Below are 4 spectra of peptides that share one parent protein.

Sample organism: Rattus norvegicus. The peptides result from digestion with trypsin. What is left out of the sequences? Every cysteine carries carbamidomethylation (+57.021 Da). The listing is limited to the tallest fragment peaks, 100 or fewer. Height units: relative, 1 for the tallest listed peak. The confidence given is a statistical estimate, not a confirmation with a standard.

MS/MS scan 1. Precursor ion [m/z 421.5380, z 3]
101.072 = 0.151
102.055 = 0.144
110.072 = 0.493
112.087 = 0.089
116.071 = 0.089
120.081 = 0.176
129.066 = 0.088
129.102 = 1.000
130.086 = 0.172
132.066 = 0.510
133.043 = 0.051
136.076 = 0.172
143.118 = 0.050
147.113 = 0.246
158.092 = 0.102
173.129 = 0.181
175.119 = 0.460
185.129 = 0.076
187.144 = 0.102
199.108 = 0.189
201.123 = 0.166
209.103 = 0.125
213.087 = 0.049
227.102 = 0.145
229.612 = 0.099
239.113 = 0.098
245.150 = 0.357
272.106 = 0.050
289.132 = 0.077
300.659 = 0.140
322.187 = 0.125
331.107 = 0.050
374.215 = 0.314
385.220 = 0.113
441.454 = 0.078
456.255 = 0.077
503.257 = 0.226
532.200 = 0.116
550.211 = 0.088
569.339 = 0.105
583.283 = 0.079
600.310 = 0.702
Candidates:
1. KCCTLPEAQR (99%)
Annotated peaks:
175.119: y1
374.215: y3
503.257: y4
600.310: y5
300.659: y5++
289.132: b2
550.211: b4
158.092: y1-NH3
583.283: y5-NH3
272.106: b2-NH3
532.200: b4-H2O
101.072: imm(Q)
102.055: imm(E)
112.087: imm(R-NH3)
133.043: imm(C(cam))

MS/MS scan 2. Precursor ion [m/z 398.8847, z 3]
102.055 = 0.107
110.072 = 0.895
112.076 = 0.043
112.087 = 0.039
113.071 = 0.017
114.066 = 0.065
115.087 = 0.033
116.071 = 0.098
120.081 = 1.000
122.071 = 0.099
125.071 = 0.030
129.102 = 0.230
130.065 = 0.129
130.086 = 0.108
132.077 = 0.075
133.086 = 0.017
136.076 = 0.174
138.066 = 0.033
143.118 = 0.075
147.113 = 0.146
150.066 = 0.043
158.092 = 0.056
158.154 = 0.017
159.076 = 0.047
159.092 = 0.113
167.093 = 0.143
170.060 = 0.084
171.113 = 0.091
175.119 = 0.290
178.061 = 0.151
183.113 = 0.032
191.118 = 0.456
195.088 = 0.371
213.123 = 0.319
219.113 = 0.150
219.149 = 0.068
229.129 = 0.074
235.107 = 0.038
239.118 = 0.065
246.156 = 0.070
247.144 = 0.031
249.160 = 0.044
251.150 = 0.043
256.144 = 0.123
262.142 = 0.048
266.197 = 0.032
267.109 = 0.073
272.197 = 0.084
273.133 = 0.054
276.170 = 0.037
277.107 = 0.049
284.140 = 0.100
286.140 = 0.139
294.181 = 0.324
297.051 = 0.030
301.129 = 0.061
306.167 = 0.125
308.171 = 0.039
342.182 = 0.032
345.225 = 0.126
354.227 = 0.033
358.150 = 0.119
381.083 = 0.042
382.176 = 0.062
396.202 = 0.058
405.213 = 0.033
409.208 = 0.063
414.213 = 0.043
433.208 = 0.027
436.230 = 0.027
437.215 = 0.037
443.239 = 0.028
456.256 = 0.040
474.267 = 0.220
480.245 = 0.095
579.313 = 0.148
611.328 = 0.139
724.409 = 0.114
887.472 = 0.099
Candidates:
1. LGHYLHEVAR (99%)
Annotated peaks:
175.119: y1
246.156: y2
345.225: y3
474.267: y4
611.328: y5
306.167: y5++
724.409: y6
887.472: y7
342.182: y8+++
171.113: b2
308.171: b3
158.092: y1-NH3
229.129: y2-NH3
456.256: y4-H2O
143.118: a2
358.150: internal-GHY
414.213: internal-HYL
437.215: internal-HEVA
102.055: imm(E)
110.072: imm(H)
112.087: imm(R-NH3)
136.076: imm(Y)

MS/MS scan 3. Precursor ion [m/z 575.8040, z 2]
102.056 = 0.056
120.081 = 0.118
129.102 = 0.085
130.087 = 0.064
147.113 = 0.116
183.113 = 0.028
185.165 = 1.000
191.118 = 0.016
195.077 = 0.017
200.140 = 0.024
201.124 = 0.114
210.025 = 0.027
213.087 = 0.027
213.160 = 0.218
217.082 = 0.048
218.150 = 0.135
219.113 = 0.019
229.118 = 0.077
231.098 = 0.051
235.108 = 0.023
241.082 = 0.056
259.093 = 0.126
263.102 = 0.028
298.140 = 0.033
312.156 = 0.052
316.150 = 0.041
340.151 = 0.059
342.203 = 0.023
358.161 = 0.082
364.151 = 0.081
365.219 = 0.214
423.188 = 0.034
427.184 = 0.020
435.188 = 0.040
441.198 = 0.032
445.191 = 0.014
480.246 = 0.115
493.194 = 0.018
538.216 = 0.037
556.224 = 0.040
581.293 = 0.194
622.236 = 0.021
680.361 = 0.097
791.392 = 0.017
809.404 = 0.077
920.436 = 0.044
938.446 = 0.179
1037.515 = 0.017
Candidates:
1. LVQ(deam)EVTDFAK (99%)
Annotated peaks:
147.113: y1
218.150: y2
365.219: y3
480.246: y4
581.293: y5
680.361: y6
809.404: y7
938.446: y8
1037.515: y9
213.160: b2
342.203: b3
129.102: y1-H2O
130.087: y1-NH3
200.140: y2-H2O
201.124: y2-NH3
791.392: y7-H2O
920.436: y8-H2O
185.165: a2
191.118: internal-FA-CO
217.082: internal-TD
219.113: internal-FA
229.118: internal-VQ(deam)
231.098: internal-Q(deam)E-CO
235.108: internal-DF-CO
241.082: internal-Q(deam)E-H2O
259.093: internal-Q(deam)E
263.102: internal-DF
298.140: internal-VTD-H2O
316.150: internal-VTD
340.151: internal-VQ(deam)E-H2O
358.161: internal-VQ(deam)E
364.151: internal-TDF
435.188: internal-TDFA
445.191: internal-EVTD
102.056: imm(E)
120.081: imm(F)

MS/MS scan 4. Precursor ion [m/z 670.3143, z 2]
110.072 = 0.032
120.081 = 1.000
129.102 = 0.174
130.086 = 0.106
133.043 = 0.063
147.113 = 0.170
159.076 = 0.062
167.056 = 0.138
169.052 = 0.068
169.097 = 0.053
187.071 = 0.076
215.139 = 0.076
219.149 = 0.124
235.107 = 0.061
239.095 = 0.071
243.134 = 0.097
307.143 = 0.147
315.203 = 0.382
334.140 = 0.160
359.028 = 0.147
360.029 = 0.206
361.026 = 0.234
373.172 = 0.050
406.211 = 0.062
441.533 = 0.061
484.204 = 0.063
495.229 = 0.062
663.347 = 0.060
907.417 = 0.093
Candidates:
1. ADFVEDKEVCK (99%)
Annotated peaks:
147.113: y1
307.143: y2
406.211: y3
663.347: y5
907.417: y7
187.071: b2
334.140: b3
129.102: y1-H2O
130.086: y1-NH3
495.229: y8-NH3++
159.076: a2
373.172: internal-EDK
120.081: imm(F)
133.043: imm(C(cam))

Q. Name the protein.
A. Albumin (Alb, P02770).

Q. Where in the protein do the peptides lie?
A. LVQEVTDFAK (66-75), LGHYLHEVAR (159-168), ADFVEDKEVCK (331-341), KCCTLPEAQR (460-469).

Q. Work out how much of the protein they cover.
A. Residue count: 41 covered of 608 total (7%).